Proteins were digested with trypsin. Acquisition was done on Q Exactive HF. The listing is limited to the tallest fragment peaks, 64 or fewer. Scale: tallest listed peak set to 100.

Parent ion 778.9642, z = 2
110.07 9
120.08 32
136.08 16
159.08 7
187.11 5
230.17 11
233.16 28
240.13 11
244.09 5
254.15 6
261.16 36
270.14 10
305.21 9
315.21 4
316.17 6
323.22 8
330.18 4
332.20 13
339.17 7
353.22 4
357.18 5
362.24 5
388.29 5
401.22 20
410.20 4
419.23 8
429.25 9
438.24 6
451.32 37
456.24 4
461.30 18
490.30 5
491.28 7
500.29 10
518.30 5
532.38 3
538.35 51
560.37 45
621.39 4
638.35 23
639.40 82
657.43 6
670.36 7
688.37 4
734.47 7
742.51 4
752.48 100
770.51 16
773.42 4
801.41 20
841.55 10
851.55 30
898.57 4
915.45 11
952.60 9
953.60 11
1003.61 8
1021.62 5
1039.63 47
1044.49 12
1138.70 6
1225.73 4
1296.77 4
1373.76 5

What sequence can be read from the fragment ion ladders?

With m/z 778.9642 and charge 2+, the precursor has a neutral mass of 1555.914 Da.

With water plus a proton (19.018) as the starting point, the y ladder from the C-terminus reads:
y1 451.32: +432.30 = K(+304.21)
y2 538.35: +87.03 = S
y3 639.40: +101.05 = T
y4 752.48: +113.08 = L/I
y5 851.55: +99.07 = V
y6 952.60: +101.05 = T
y7 1039.63: +87.03 = S
y8 1138.70: +99.07 = V
y9 1225.73: +87.03 = S
y10 1296.77: +71.04 = A
The whole peptide (MH+) lies 260.15 above the last y ion, matching perhaps F + L/I (order unknown)

With a proton (1.007) as the starting point, the b ladder from the N-terminus reads:
b2 261.16: +260.15 = perhaps F + L/I (order unknown)
b3 332.20: +71.04 = A
b4 419.23: +87.03 = S
b5 518.30: +99.07 = V

From these steps alone: [gap 260.15]ASVSTVLTSK[TMTpro]. Read L as L or I.

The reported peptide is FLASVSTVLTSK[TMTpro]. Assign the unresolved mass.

260.15 Da is FL, whose residues add up to 260.152.
Peptide mass: 1555.915 Da (calculated).

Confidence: very strong
Peak annotations:
  451.32 y1
  538.35 y2
  639.40 y3
  752.48 y4
  851.55 y5
  952.60 y6
  1039.63 y7
  1138.70 y8
  1225.73 y9
  1296.77 y10
  261.16 b2
  332.20 b3
  419.23 b4
  518.30 b5
  621.39 y3-18
  734.47 y4-18
  1021.62 y7-18
  401.22 b4-18
  500.29 b5-18
  688.37 b7-18
  233.16 a2
  490.30 a5
  159.08 internal AS
  187.11 internal SV
  120.08 immonium F
  305.21 cleaved tag
  953.60 y6 isotope